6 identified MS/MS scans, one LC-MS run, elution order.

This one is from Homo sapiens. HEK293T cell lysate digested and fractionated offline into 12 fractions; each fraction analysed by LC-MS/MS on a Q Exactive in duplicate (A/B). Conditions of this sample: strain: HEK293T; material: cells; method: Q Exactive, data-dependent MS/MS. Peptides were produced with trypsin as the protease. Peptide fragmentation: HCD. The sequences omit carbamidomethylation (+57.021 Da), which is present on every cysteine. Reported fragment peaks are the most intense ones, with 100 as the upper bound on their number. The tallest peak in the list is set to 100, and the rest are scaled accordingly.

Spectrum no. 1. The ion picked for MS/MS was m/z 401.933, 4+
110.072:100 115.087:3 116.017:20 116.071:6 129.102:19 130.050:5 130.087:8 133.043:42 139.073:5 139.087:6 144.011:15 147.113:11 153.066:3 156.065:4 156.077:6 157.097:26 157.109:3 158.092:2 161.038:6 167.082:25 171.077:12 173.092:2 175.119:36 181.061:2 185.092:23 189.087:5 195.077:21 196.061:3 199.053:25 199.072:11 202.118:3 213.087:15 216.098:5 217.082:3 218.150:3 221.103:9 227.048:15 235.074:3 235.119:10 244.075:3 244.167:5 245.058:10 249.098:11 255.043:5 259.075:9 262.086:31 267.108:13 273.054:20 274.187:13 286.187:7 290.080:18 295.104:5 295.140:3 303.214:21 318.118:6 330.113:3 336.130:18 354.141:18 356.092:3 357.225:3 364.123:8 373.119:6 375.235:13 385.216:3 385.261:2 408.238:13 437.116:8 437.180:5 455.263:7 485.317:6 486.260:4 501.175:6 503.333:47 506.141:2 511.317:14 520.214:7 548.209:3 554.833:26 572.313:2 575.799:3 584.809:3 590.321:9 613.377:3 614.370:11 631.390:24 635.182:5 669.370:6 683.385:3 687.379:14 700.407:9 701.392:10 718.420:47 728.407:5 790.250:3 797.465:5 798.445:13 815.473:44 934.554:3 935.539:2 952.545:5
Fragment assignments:
y1 147.11
y2 303.21
y4 503.33
y5 631.39
y6 718.42
y7 815.47
y7^2 408.24
y10^2 584.81
b2 290.08
b3 437.12
b6 790.25
y1-H2O 129.10
y1-NH3 130.09
y2-NH3 286.19
y4-H2O 485.32
y5-H2O 613.38
y6-H2O 700.41
y6-NH3 701.39
y7-H2O 797.47
y7-NH3 798.45
y10-H2O^2 575.80
b3-CH4SO 373.12
b4-H2O 506.14
b5-H2O 635.18
a1 133.04
a2 262.09
PS-CO internal 157.10
PS-H2O internal 167.08
PS internal 185.09
SE-CO internal 189.09
SE-H2O internal 199.07
SQ internal 216.10
SE internal 217.08
M[Oxidation]S internal 235.07
HP internal 235.12
EH-H2O internal 249.10
EH internal 267.11
SEH-H2O internal 336.13
SEH internal 354.14
TVR internal 357.23
M[Oxidation]SEH internal 501.18
PSQTVR internal 669.37
immonium H 110.07
Best hit: CEM[Oxidation]SEHPSQTVRK [99%]
Taxon: Homo sapiens

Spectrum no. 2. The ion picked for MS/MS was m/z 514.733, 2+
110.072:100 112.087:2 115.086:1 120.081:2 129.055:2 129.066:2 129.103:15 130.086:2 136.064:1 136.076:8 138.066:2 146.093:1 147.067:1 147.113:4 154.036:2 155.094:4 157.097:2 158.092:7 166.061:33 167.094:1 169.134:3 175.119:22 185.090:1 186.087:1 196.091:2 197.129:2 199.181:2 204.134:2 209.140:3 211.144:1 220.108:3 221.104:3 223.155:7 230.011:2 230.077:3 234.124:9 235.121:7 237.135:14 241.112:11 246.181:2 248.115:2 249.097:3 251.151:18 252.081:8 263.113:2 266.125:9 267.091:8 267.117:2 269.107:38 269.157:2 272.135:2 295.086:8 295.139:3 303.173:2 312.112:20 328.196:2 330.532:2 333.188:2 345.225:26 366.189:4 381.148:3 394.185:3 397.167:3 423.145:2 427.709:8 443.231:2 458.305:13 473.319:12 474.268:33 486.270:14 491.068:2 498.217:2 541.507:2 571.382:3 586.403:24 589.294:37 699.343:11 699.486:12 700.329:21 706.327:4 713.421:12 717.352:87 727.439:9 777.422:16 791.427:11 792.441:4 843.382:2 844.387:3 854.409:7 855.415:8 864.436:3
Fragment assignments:
y1 175.12
y3 345.23
y4 474.27
y5 589.29
y6 717.35
y7 854.41
y7^2 427.71
b2 312.11
y1-NH3 158.09
y3-NH3 328.20
y6-H2O 699.34
y6-NH3 700.33
b3-NH3 423.15
HQ internal 266.13
HQD internal 381.15
immonium H 110.07
immonium R-NH3 112.09
y7 M+1 855.42
Best hit: [Carbamyl]-MHQDEGLR [99%]
Taxon: Homo sapiens

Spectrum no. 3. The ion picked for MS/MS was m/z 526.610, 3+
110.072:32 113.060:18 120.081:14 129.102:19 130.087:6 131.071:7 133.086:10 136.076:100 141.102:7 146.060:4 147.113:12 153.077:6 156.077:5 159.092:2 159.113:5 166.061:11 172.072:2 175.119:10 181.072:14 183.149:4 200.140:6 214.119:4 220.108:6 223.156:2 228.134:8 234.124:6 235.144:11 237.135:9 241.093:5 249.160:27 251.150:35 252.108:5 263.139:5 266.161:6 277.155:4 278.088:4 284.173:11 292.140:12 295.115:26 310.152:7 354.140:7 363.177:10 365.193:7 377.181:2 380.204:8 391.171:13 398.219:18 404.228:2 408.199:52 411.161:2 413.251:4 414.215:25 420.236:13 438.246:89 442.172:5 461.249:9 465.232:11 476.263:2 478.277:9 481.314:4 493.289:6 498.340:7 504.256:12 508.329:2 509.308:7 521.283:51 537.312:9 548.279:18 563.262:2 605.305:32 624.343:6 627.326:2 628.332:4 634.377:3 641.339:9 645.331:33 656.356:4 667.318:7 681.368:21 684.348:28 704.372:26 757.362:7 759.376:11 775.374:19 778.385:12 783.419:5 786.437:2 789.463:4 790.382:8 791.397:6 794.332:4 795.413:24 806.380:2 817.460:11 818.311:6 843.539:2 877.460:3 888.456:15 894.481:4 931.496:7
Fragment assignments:
y1 147.11
y2 284.17
y4 438.25
y5 537.31
y6 624.34
y7 681.37
y8 795.41
y9 894.48
b1 181.07
b2 295.12
b3 408.20
b4 521.28
b5 684.35
b6 783.42
y1-H2O 129.10
y1-NH3 130.09
y2-H2O 266.16
y4-H2O 420.24
y8-NH3 778.39
y9-NH3 877.46
b2-NH3 278.09
b3-NH3 391.17
b4-NH3 504.26
b5-NH3 667.32
a1 153.08
a3 380.20
a4 493.29
a5 656.36
NG internal 172.07
NI-CO internal 200.14
VN internal 214.12
NI internal 228.13
YV-CO internal 235.14
IY-CO internal 249.16
YV internal 263.14
IY internal 277.16
PGH internal 292.14
YVN internal 377.18
immonium H 110.07
immonium Y 136.08
Best hit: [Carbamyl]-HNIIYVNGSVPGHK [99%]
Taxon: Homo sapiens

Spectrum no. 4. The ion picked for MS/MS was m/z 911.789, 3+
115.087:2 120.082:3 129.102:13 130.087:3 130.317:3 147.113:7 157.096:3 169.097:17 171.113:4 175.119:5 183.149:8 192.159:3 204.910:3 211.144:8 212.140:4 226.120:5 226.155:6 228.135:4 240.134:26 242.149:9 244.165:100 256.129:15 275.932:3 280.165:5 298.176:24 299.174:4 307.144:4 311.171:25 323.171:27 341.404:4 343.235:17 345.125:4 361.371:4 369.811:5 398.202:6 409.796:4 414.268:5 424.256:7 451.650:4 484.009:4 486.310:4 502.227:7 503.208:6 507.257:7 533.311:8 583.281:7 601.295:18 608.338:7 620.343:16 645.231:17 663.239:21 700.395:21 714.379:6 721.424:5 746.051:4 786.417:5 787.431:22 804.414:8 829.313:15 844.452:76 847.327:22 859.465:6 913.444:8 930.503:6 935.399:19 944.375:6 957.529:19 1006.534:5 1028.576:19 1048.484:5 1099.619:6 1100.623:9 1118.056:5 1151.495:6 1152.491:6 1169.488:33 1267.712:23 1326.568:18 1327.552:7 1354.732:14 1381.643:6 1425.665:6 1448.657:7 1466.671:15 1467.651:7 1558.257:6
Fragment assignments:
y1 147.11
y2 244.17
y3 343.24
y4 414.27
y8 700.40
y9 787.43
y10 844.45
y11 957.53
y12 1028.58
y13 1099.62
y15 1267.71
y16 1354.73
b5 503.21
b6 663.24
b8 847.33
b9 944.38
b11 1169.49
b14 1466.67
y1-H2O 129.10
y1-NH3 130.09
y2-H2O 226.16
b6-H2O 645.23
b8-H2O 829.31
b11-H2O 1151.50
b14-H2O 1448.66
PA internal 169.10
LG internal 171.11
PL-CO internal 183.15
PL internal 211.14
PQ internal 226.12
PAA internal 240.13
ALG internal 242.15
SPA internal 256.13
PLS-H2O internal 280.17
PLS internal 298.18
PAAA internal 311.17
PPQ internal 323.17
CPS internal 345.13
PAAAL internal 424.26
PSPPQ internal 507.26
PPQPL internal 533.31
PPQPLS internal 620.34
b11-H2O M+1 1152.49
Best hit: TENGTCPSPPQPLSPAAALGSGSAAAVPK [99%]
Taxon: Homo sapiens

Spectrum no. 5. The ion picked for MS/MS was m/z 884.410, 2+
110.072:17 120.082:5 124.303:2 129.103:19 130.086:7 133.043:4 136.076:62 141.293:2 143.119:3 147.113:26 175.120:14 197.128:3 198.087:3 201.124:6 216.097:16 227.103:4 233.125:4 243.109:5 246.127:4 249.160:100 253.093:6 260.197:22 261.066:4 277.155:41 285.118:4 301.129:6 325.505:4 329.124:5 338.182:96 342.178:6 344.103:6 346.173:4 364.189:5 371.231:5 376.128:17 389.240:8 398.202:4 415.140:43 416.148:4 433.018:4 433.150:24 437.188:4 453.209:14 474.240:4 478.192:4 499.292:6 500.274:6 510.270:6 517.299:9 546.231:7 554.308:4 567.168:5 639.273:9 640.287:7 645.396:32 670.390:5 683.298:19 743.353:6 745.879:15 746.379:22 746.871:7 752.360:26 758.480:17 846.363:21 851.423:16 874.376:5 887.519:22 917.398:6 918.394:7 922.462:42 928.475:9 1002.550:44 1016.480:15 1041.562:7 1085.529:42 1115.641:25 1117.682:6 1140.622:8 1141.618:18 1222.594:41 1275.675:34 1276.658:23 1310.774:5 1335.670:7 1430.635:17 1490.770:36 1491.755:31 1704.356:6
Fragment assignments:
y1 175.12
y2 338.18
y3 453.21
y5 639.27
y6 752.36
y7 851.42
y8 922.46
y9 1085.53
y10 1222.59
y11 1335.67
b2 261.07
b4 433.15
b5 546.23
b6 683.30
b7 846.36
b8 917.40
b13 1430.64
y13-NH3^2 745.88
b3-H2O 344.10
b4-H2O 415.14
HY internal 301.13
immonium H 110.07
immonium C(cam) 133.04
immonium Y 136.08
y13-NH3^2 M+1 746.38
Best hit: [Carbamyl]-GCTALHYAVLADDYR [99%]
Taxon: Homo sapiens
Likely interfering peptide: YISQCIDEIKQELK (2+, m/z 883.95): y1 147.11, y2 260.20, b2 277.16, b3 364.19, y3 389.24, y4 517.30, y5 645.40, y6 758.48, y7 887.52, y8 1002.55

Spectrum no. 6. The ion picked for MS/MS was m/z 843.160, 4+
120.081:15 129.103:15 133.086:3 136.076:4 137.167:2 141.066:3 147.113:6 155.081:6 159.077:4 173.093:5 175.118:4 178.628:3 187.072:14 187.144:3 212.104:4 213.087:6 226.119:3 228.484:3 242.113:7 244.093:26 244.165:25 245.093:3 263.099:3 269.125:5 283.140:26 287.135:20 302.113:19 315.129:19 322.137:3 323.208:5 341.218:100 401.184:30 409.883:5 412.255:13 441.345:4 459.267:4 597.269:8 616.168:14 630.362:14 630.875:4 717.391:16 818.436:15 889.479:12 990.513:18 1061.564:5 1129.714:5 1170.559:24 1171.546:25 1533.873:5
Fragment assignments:
y1 147.11
y2 244.17
y3 341.22
y4 412.26
y6 630.36
y7 717.39
y8 818.44
y9 889.48
y10 990.51
y11 1061.56
b2 187.07
b3 244.09
b4 315.13
b7 597.27
y1-H2O 129.10
y3-H2O 323.21
a2 159.08
a4 287.14
PG internal 155.08
TA internal 173.09
QP internal 226.12
PGQ internal 283.14
immonium F 120.08
Best hit: GEGAPGQPAEDSVKQEGLDLTGTAATATSFAAPPK [90%]
Taxon: Homo sapiens